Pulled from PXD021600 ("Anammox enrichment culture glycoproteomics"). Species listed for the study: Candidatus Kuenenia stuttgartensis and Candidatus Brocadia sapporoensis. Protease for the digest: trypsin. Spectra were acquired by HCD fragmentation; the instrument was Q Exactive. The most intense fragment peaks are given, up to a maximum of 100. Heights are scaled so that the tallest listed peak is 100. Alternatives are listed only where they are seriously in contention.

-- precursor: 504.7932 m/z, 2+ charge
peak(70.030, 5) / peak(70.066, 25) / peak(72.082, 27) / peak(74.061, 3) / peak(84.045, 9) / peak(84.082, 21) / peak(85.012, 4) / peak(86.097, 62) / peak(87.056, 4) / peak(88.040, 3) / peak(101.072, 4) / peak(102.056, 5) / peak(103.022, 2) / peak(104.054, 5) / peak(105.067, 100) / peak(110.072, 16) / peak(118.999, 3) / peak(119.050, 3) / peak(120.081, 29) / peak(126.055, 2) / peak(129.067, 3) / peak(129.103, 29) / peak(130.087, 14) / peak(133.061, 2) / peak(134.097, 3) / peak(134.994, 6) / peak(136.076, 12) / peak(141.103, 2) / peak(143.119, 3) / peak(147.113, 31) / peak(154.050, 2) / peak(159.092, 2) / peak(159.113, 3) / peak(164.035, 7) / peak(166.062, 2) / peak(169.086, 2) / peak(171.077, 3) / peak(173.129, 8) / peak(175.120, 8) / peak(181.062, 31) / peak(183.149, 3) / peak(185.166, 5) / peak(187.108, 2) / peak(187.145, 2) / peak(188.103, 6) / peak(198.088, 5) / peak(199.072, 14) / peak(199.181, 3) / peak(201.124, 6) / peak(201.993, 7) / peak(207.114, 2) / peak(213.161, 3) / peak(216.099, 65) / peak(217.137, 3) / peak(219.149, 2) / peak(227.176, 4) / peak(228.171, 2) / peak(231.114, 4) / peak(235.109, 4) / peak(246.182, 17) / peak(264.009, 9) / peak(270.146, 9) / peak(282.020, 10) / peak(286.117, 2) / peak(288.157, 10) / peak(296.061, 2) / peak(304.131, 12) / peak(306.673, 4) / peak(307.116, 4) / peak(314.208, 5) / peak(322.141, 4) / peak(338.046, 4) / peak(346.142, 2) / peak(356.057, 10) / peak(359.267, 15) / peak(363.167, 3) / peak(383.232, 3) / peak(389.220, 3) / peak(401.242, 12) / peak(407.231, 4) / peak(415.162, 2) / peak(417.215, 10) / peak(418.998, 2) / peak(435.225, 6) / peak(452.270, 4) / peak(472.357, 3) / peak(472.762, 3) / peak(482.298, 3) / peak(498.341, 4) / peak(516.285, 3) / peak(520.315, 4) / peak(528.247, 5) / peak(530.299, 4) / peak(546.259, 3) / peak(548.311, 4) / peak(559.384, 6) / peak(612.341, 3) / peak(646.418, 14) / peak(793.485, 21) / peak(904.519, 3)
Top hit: SQFSSILVK
How sure: 99%
Modified residues: none
Precursor error: +6.6 ppm
Share of listed intensity explained: 51%
Precursor neutral mass: 1007.572 Da
Order not shown by the fragments: S1-Q2, S5-I6
Explained peaks: 72.08 (imm(V)), 84.05 (imm(Q-NH3)), 84.08 (imm(K-NH3)), 86.10 (imm(L/I)), 101.07 (imm(Q)), 120.08 (imm(F)), 129.10 (y1-H2O), 130.09 (y1-NH3), 147.11 (y1), 188.10 (a2), 198.09 (b2-H2O), 199.07 (b2-NH3), 216.10 (b2), 228.17 (y2-H2O), 246.18 (y2), 270.15 (int. SSI-H2O), 288.16 (int. SSI), 304.13 (int. FSS-H2O), 314.21 (int. SIL), 322.14 (int. FSS), 346.14 (b3-NH3), 359.27 (y3), 363.17 (b3), 401.24 (int. SSIL), 435.23 (int. FSSI), 452.27 (y8-H2O 2+), 559.38 (y5), 646.42 (y6), 793.49 (y7), 904.52 (y8-NH3)